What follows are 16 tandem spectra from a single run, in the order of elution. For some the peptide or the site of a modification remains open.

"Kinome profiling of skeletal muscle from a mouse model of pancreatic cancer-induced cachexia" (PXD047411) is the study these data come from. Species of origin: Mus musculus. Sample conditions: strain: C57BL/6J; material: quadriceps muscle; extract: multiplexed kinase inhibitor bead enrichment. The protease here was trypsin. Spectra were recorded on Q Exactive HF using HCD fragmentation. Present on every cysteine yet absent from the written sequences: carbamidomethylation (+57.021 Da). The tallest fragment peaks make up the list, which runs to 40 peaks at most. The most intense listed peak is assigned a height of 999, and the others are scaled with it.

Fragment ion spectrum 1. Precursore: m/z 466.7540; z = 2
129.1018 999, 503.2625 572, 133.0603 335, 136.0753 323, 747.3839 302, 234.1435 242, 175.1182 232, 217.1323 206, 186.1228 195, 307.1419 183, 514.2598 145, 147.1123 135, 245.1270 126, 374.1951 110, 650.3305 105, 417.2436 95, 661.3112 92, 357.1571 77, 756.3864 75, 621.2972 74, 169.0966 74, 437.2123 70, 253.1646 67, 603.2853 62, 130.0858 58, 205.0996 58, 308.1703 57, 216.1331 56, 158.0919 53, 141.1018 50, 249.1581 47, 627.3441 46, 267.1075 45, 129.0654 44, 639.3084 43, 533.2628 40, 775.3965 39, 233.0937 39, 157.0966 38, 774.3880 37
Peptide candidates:
1) GKPFPVCK: fairly confident
Theoretical neutral mass: 931.4950 Da
Bonds covered: 5 of 7
Matched peaks: 129.1018 -> y1-H2O, 503.2625 -> y4, 747.3839 -> y6, 186.1228 -> b2, 307.1419 -> y2, 147.1123 -> y1, 374.1951 -> y6(2+), 650.3305 -> y5, 357.1571 -> internal PVC, 169.0966 -> b2-NH3, 130.0858 -> y1-NH3

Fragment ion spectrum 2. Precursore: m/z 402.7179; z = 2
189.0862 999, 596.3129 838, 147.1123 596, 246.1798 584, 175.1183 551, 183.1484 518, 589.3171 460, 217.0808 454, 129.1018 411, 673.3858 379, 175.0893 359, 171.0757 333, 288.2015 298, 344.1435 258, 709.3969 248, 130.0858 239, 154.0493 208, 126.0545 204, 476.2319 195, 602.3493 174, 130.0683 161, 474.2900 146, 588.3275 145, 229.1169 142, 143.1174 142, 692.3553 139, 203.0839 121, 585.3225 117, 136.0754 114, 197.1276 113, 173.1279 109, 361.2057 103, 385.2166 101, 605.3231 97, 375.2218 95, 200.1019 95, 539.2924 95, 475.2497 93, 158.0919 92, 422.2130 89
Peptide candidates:
1) MAQVEVK: confident
Theoretical neutral mass: 803.4211 Da
Bonds covered: 6 of 6
Matched peaks: 147.1123 -> y1, 246.1798 -> y2, 129.1018 -> y1-H2O, 673.3858 -> y6, 175.0893 -> a2, 130.0858 -> y1-NH3, 602.3493 -> y5, 474.2900 -> y4, 203.0839 -> b2, 585.3225 -> y5-NH3, 375.2218 -> y3

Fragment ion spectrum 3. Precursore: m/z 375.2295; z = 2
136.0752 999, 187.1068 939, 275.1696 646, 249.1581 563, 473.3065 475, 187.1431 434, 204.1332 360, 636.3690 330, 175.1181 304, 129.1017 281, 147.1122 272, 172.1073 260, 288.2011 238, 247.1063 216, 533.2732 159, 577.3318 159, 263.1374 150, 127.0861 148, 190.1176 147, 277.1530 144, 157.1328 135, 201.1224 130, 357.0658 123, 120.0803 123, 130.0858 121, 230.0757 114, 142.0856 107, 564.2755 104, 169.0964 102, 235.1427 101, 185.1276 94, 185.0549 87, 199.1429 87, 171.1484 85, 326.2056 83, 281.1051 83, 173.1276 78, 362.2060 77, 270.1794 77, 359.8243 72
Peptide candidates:
1) IYVVAGK: leaning
Matched peaks: 136.0752 -> immonium Y, 187.1068 -> y2-NH3, 275.1696 -> y3, 249.1581 -> a2, 473.3065 -> y5, 204.1332 -> y2, 636.3690 -> y6, 129.1017 -> y1-H2O, 147.1122 -> y1, 263.1374 -> internal YV, 277.1530 -> b2, 130.0858 -> y1-NH3, 235.1427 -> internal YV-CO, 199.1429 -> internal VV, 171.1484 -> internal VV-CO, 362.2060 -> internal YVV, 270.1794 -> internal VVA

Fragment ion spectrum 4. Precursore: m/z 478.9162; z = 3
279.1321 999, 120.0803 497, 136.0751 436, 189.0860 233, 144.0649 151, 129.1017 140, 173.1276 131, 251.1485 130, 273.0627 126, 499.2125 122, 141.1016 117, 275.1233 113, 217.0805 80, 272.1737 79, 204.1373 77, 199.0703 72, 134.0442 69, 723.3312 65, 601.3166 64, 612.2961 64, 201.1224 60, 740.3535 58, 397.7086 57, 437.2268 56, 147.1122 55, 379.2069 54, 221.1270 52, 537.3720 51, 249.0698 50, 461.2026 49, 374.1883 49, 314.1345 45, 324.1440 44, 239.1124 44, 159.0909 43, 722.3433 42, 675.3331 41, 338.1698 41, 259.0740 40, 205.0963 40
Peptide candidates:
1) FGVLSDSKPEEVK: doubtful
Matched peaks: 120.0803 -> immonium F, 129.1017 -> y1-H2O, 601.3166 -> y5, 147.1122 -> y1, 205.0963 -> b2

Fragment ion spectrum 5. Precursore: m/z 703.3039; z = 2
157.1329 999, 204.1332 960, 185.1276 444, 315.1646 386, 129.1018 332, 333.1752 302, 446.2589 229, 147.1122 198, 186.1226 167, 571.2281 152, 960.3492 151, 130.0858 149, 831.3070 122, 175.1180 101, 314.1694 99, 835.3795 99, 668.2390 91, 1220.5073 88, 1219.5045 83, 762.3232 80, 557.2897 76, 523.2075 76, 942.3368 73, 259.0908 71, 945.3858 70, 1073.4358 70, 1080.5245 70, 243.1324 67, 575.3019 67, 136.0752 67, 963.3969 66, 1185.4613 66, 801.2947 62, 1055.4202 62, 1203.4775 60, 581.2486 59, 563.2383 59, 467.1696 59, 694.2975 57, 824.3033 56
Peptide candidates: no confident match

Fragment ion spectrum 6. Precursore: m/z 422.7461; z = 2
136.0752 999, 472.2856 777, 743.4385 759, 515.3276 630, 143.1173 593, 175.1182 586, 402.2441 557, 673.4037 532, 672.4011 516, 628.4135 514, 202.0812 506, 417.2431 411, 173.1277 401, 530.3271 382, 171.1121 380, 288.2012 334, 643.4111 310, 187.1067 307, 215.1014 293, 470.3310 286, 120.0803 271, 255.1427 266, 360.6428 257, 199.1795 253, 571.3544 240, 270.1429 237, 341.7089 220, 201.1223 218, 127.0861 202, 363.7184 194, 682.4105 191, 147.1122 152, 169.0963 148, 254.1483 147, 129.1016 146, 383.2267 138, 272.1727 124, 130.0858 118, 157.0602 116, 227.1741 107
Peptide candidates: not identified

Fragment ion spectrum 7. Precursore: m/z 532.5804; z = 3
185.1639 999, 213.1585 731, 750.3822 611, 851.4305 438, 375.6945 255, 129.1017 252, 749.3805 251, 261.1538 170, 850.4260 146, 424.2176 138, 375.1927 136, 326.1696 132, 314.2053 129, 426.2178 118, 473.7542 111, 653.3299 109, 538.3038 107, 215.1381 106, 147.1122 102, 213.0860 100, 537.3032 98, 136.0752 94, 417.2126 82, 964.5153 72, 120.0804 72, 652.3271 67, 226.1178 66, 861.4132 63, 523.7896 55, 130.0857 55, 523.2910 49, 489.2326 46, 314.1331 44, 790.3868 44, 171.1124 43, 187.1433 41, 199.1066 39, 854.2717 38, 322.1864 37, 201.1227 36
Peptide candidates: no reliable match
Part of the spectrum fits: VLTPDLYNK, charge 2, m/z 531.79; its peaks: 147.1122 -> y1, 213.1585 -> b2, 261.1538 -> y2, 314.2053 -> b3, 424.2176 -> y3, 537.3032 -> y4, 652.3271 -> y5, 749.3805 -> y6, 850.4260 -> y7

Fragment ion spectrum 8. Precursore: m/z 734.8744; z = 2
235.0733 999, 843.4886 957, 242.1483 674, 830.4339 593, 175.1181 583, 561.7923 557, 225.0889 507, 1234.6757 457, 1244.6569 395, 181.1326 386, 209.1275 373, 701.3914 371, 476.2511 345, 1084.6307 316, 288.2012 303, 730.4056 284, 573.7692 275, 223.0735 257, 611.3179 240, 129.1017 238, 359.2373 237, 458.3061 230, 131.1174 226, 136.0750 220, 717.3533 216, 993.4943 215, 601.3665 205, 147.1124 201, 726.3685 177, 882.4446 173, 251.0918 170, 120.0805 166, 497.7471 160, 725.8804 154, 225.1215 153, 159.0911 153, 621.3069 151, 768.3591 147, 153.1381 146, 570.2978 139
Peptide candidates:
1) M[+15.9949]SLKYLNLSNNR: tentative
Matched peaks: 235.0733 -> b2, 830.4339 -> y7, 175.1181 -> y1, 1234.6757 -> y10, 476.2511 -> b4, 136.0750 -> immonium Y, 717.3533 -> y6, 993.4943 -> y8, 726.3685 -> p-NH3(2+), 725.8804 -> p-H2O(2+), 621.3069 -> b5-H2O

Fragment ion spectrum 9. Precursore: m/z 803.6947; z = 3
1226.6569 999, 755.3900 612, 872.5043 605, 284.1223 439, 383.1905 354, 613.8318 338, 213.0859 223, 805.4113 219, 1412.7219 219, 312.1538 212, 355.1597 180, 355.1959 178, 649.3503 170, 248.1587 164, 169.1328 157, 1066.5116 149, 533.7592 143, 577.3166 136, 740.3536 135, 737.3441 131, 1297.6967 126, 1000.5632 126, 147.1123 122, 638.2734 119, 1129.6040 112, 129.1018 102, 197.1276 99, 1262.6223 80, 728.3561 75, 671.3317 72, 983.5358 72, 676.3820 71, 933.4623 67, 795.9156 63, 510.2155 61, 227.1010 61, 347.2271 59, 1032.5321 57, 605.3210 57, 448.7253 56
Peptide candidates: no peptide assigned

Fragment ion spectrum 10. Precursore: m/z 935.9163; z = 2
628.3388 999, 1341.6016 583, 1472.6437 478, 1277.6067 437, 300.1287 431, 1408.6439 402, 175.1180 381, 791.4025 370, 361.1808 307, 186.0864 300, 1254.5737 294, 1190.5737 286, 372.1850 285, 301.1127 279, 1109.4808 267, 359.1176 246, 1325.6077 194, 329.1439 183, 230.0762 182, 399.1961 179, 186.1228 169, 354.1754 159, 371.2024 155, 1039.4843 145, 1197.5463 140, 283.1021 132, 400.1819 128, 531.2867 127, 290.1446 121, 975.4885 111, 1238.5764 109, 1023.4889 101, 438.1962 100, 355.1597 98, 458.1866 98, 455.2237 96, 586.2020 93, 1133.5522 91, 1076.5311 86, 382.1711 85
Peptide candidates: unassigned

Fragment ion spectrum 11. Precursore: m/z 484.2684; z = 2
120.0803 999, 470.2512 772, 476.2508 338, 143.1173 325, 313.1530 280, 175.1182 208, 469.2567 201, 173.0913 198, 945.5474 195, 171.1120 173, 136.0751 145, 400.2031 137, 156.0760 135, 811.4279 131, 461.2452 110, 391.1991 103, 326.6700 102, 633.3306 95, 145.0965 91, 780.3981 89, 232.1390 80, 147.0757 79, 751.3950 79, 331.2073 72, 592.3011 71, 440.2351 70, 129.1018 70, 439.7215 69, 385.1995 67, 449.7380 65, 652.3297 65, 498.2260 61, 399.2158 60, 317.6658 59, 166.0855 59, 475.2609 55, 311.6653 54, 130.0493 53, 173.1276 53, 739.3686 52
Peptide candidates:
1) EKLHIDGR: doubtful
2) HEATVAALR: doubtful
Matched peaks for the leading candidate: 175.1182 -> y1, 232.1390 -> y2, 475.2609 -> p-H2O(2+)

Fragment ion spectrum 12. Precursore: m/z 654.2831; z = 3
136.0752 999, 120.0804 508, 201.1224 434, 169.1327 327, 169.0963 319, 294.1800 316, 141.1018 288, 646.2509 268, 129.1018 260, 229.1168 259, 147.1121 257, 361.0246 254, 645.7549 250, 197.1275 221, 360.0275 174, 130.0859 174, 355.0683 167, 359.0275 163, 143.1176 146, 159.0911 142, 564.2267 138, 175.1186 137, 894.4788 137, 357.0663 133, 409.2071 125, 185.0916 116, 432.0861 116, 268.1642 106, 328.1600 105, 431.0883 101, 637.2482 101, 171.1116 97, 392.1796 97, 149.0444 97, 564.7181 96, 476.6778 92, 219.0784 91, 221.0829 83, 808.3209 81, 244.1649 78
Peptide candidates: unassigned

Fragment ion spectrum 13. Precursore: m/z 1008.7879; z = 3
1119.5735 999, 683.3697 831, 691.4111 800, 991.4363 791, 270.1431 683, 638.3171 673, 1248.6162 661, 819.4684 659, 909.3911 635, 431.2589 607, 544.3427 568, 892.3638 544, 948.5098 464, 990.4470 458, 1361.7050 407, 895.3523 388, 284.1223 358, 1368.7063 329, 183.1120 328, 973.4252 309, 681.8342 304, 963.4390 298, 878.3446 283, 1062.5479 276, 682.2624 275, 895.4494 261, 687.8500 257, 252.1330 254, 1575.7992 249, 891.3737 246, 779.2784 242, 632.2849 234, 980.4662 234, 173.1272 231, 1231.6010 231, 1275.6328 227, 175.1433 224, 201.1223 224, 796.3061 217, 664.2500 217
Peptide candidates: no reliable match

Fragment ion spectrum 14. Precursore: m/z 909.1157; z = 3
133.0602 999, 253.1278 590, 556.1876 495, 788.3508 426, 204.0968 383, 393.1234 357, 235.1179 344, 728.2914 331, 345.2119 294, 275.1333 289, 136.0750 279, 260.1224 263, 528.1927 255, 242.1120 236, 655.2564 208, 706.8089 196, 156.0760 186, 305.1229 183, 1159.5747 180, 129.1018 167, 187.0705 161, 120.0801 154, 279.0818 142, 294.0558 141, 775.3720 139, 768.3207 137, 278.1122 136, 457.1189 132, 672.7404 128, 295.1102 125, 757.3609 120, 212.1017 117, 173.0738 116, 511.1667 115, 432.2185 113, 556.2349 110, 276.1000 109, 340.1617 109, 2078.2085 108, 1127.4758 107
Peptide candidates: unknown

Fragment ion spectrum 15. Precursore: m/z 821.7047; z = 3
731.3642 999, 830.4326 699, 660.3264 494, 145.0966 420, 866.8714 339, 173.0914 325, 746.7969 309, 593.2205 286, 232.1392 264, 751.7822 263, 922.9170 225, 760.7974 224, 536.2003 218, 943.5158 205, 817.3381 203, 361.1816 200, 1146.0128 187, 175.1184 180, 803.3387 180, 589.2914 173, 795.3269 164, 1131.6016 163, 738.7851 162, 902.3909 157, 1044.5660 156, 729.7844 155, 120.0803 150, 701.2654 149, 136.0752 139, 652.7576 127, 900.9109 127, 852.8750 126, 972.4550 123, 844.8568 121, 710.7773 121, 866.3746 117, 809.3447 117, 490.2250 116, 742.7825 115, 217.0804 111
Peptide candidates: not identified

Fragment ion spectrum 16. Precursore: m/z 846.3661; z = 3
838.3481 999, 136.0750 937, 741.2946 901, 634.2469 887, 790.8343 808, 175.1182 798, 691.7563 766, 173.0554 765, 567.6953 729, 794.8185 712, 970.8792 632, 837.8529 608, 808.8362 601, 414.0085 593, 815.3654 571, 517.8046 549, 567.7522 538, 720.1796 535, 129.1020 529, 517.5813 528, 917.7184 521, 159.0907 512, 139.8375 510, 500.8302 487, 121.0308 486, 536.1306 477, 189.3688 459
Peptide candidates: no confident match